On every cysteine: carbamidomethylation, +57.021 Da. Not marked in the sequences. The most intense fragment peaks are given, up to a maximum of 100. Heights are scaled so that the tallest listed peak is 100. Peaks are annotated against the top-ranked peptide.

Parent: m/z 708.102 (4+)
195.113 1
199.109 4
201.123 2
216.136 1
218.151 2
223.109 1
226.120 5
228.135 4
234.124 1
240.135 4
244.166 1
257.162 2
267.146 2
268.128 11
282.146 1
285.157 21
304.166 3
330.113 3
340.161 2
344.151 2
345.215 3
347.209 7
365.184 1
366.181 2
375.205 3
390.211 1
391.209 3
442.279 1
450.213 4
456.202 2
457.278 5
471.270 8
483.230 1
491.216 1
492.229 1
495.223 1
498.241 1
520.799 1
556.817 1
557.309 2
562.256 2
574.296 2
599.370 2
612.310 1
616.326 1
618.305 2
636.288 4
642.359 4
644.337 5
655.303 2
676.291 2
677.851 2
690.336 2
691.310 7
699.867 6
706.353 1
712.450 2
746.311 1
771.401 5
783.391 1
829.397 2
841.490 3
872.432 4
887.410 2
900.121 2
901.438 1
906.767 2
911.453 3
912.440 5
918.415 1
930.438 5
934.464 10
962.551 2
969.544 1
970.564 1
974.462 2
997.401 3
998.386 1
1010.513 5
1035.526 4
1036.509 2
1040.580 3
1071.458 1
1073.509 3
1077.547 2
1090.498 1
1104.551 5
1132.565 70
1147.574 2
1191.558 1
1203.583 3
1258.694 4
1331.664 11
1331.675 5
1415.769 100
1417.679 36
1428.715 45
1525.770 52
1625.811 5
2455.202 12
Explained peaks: b3 = 228.14 | internal PPS = 282.15 | a4 = 347.21 | b4 = 375.21 | y3 = 390.21 | y9++ = 574.30 | y12-NH3++ = 706.35 | y6 = 783.39 | b8 = 872.43 | b17-H2O++ = 901.44 | y7 = 911.45 | y8 = 1010.51 | y9 = 1147.57 | b11 = 1203.58 | y11 = 1331.66 | y12 = 1428.72 | y13 = 1525.77 | y21 = 2455.20
Candidate peptides:
1. LGGFPERDPYATPPPSHVQQQHSQR, 0.99
Modifications: none; Formula: C124H185N39O38; Theoretical neutral mass: 2828.3743 Da; Cleavages seen: 12 of 24; From protein: Chromosomal replication initiator protein DnaA (dnaA, A0ABY3Z279); Taxon: Streptomyces rimosus; Precursor neutral mass: 2828.379 Da; Residues the ladder does not order: L1-G3, P5-D8, P9-A11, P15-S16, Q20-H22, S23-R25

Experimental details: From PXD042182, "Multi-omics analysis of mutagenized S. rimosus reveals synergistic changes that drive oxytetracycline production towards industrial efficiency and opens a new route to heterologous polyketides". Material from Streptomyces rimosus subsp. rimosus was analysed. Experimental condition: material: cells. The digesting enzyme was trypsin. The instrument used was Q Exactive HF. Fragments with a clear isotope pattern were recalculated as singly charged ions.